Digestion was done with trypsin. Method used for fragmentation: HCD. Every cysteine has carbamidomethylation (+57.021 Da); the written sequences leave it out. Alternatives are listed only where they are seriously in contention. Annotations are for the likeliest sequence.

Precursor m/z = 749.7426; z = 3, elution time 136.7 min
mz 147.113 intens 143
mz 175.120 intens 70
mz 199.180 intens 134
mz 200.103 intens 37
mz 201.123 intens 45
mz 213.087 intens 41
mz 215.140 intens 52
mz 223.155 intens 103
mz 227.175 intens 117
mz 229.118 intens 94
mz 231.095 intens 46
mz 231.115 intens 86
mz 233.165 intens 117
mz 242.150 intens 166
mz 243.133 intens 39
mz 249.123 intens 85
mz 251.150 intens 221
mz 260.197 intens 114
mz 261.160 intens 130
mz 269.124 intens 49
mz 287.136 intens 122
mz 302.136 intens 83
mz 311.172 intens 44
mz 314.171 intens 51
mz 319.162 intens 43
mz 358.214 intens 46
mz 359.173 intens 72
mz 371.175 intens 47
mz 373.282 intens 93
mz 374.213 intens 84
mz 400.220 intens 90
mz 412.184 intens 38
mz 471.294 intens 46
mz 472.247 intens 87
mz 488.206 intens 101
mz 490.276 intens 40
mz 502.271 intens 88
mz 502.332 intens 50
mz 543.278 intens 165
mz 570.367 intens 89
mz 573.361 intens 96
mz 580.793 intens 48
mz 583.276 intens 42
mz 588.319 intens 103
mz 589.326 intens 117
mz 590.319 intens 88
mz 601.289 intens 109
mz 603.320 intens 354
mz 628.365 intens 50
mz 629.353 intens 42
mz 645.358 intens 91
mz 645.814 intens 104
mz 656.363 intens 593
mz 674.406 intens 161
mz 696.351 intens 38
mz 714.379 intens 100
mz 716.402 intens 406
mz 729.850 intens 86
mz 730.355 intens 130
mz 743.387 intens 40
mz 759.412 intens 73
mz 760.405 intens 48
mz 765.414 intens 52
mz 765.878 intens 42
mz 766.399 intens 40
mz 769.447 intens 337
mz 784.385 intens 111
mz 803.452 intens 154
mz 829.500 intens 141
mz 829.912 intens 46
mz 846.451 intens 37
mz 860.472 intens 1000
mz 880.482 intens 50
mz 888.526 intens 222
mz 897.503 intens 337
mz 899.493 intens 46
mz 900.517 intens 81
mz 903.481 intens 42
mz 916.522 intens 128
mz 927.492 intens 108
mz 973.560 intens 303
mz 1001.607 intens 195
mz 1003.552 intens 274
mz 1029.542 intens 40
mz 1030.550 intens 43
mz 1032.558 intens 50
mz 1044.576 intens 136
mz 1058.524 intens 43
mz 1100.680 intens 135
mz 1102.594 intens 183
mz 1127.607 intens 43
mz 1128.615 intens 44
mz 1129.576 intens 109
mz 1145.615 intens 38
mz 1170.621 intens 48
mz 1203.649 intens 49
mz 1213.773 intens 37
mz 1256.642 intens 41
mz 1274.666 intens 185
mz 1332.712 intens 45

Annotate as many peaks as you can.
147.11: y1 | 260.20: y2 | 373.28: y3 | 573.36: y5 | 674.41: y6 | 803.45: y7 | 860.47: y8 | 973.56: y9 | 1102.59: y10 | 1203.65: y11 | 543.28: b5 | 656.36: b6 | 769.45: b7 | 897.50: b8 | 1044.58: b9 | 1145.62: b10 | 1274.67: b11 | 1332.71: y12-H2O | 900.52: y16-H2O 2+ | 412.18: b4-H2O | 880.48: b8-NH3 | 1127.61: b10-H2O | 1256.64: b11-H2O | 714.38: b13-NH3 2+ | 628.37: a6 | 199.18: int LI-CO | 201.12: int DL-CO | 215.14: int EL-CO | 227.18: int LI | 229.12: int DL | 231.12: int FT-H2O | 242.15: int LQ | 243.13: int EL | 249.12: int FT | 302.14: int ETA | 314.17: int AEL | 1128.62: b10-H2O isotope

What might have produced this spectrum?
KADDLILQFTELGETAELLK
Estimated probability: 99%
Lower-ranked matches: nothing close
Looks chimeric with: FLVENGVPAMAISSLLTQAQR/3 at m/z 749.07, with 175.12: y1 | 261.16: b2 | 374.21: y3 | 502.27: y4 | 603.32: y5 | 716.40: y6 | 916.52: y8 | 927.49: b9 | 1003.55: y9 | 1129.58: b11